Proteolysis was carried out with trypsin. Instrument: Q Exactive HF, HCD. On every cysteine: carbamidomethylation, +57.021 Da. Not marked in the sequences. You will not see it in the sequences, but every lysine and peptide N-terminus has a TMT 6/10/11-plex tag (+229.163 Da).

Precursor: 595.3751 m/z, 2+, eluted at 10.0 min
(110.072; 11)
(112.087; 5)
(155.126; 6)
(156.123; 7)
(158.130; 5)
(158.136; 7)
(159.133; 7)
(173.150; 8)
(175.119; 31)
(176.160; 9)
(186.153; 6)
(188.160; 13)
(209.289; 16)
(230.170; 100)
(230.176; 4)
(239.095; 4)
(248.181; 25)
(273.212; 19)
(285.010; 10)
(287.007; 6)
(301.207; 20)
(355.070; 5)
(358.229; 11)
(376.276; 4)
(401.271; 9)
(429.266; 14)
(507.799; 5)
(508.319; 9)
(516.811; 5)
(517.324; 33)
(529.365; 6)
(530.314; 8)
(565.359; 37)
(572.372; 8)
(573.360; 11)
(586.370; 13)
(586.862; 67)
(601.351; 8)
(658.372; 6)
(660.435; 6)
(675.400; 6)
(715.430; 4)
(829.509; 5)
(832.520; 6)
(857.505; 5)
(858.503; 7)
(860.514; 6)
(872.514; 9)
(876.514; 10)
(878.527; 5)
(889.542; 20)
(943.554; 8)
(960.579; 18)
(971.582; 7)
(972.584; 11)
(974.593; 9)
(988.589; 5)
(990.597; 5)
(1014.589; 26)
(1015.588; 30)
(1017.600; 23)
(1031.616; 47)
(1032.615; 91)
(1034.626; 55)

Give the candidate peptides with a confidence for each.
AGATAGKR
Confidence: near certain

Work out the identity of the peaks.
230.170 tag ion | 586.862 parent-NH3^2 | 175.119 y1 | 889.542 y7 | 301.207 b1 | 273.212 a1 | 429.266 b3 | 586.370 parent-H2O^2 | 358.229 b2 | 573.360 a5 | 872.514 y7-NH3 | 401.271 a3 | 508.319 b7^2 | 572.372 y3-NH3 | 530.314 b4 | 601.351 b5 | 658.372 b6 | 832.520 y6 | 660.435 y4 | 112.087 imm(R-NH3)